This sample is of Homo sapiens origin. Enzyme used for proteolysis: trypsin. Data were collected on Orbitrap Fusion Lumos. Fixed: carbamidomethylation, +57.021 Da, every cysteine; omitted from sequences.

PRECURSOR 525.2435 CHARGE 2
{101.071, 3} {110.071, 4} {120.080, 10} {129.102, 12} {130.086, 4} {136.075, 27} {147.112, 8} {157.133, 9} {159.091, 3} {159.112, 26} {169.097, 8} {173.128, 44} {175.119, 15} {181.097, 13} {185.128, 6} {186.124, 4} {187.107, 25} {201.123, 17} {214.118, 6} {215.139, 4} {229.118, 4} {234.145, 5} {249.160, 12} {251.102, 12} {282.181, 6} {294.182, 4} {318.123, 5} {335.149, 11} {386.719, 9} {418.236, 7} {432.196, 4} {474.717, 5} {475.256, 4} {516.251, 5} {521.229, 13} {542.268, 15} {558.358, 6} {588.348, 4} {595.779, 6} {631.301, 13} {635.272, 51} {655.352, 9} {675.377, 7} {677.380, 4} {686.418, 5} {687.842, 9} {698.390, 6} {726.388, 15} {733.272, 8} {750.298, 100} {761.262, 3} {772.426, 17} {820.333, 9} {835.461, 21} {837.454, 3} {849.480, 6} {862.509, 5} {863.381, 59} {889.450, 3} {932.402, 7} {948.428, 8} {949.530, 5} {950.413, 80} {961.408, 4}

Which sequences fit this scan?
VSIDNWCR - 99%

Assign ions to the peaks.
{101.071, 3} [?] {110.071, 4} [?] {120.080, 10} [?] {129.102, 12} [?] {130.086, 4} [?] {136.075, 27} [?] {147.112, 8} [?] {157.133, 9} [?] {159.091, 3} [immonium W] {159.112, 26} [a2] {169.097, 8} [b2-H2O] {173.128, 44} [internal SI-CO] {175.119, 15} [y1] {181.097, 13} [?] {185.128, 6} [?] {186.124, 4} [?] {187.107, 25} [b2] {201.123, 17} [internal SI] {214.118, 6} [?] {215.139, 4} [?] {229.118, 4} [internal ID] {234.145, 5} [?] {249.160, 12} [?] {251.102, 12} [?] {282.181, 6} [b3-H2O] {294.182, 4} [?] {318.123, 5} [y2-NH3] {335.149, 11} [y2] {386.719, 9} [?] {418.236, 7} [?] {432.196, 4} [y6²⁺] {474.717, 5} [?] {475.256, 4} [?] {516.251, 5} [?] {521.229, 13} [y3] {542.268, 15} [?] {558.358, 6} [?] {588.348, 4} [?] {595.779, 6} [?] {631.301, 13} [?] {635.272, 51} [y4] {655.352, 9} [?] {675.377, 7} [?] {677.380, 4} [?] {686.418, 5} [?] {687.842, 9} [?] {698.390, 6} [?] {726.388, 15} [?] {733.272, 8} [y5-NH3] {750.298, 100} [y5] {761.262, 3} [?] {772.426, 17} [?] {820.333, 9} [?] {835.461, 21} [?] {837.454, 3} [?] {849.480, 6} [?] {862.509, 5} [?] {863.381, 59} [y6] {889.450, 3} [?] {932.402, 7} [y7-H2O] {948.428, 8} [?] {949.530, 5} [?] {950.413, 80} [y7] {961.408, 4} [?]

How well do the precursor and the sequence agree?
The m/z calculates to 525.2453, so the error is -3.4 ppm.

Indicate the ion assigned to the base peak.
The signal at m/z 750.298 is annotated y5: the last 5 residues (DNWCR), charge 1+.

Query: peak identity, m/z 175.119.
What appears at m/z 175.119 is y1, namely the last residue (R), charge 1+.

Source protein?
Amyloid beta precursor like protein 2 (APLP2, Q06481), residues 110 to 117.